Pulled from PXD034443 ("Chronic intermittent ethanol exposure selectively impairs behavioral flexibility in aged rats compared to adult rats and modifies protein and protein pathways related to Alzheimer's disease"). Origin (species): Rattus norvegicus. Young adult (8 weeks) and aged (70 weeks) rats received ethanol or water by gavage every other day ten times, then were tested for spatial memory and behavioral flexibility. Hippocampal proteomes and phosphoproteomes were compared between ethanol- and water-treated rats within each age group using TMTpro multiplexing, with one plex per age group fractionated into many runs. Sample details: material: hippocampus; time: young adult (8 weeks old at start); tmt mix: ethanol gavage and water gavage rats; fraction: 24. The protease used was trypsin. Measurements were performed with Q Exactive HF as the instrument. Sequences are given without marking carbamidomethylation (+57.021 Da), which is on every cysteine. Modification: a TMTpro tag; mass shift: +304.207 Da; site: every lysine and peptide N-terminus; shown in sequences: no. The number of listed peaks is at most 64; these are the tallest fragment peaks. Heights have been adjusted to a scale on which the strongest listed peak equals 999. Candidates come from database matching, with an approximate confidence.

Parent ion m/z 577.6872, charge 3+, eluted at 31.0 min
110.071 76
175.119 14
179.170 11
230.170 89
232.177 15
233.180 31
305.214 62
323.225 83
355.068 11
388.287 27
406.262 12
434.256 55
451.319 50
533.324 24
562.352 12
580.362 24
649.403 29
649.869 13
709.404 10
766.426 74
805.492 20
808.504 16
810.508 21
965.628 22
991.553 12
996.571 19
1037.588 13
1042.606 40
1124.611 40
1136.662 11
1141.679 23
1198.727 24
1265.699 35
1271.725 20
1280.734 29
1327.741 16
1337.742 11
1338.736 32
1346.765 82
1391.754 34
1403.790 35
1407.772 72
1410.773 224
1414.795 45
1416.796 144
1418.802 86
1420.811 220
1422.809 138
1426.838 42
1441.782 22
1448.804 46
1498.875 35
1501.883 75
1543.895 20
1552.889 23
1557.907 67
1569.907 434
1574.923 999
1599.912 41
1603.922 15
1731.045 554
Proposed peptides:
1) EVKGEEK (strong, 90%)
Mods: only the fixed ones | Calculated mass: 1730.0396 Da | Precursor error: +0.1 ppm | Share of listed intensity explained: 21% | Cleavages seen: 6 of 6 | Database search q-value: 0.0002 | Protein: Secretogranin-1 (Chgb, O35314) | Position in protein: 67-73 | Measured neutral mass: 1730.040 Da | Residues whose order the peaks leave open: none
Fragment annotation:
| m/z | ion |
|---|---|
| 305.214 | whole tag |
| 406.262 | a1 |
| 434.256 | b1 |
| 451.319 | y1 |
| 533.324 | b2 |
| 562.352 | y2-H2O |
| 580.362 | y2 |
| 649.403 | y6++ |
| 709.404 | y3 |
| 766.426 | y4 |
| 965.628 | b3 |
| 1198.727 | y5 |
| 1280.734 | b6 |
| 1731.045 | prec |